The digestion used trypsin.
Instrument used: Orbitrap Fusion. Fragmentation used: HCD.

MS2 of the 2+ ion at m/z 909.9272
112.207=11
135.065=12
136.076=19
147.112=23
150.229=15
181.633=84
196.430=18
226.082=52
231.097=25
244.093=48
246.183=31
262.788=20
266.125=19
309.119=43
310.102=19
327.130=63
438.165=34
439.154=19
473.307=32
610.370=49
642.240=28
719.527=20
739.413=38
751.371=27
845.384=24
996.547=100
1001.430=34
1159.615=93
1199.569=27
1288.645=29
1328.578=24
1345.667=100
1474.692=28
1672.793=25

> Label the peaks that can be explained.
  147.112 y1
  246.183 y2
  473.307 y4
  610.370 y5
  739.413 y6
  996.547 y9
  1159.615 y10
  1288.645 y11
  1345.667 y12
  1474.692 y13
  244.093 b2
  1672.793 y15-NH3
  226.082 b2-H2O
  327.130 b3-H2O
  642.240 b6-H2O
  231.097 internal TE
  266.125 internal HQ
  136.076 imm Y

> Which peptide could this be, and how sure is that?
ENTEGEYSGLEHQVVK [confident]

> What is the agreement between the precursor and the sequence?
The expected m/z is 909.9289, making the error -1.8 ppm.

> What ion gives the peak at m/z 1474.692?
The peak at m/z 1474.692 is assigned to y13, which represents the last 13 residues (EGEYSGLEHQVVK), charge 1+.

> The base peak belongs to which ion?
m/z 996.547: y9, the last 9 residues (SGLEHQVVK), charge 1+.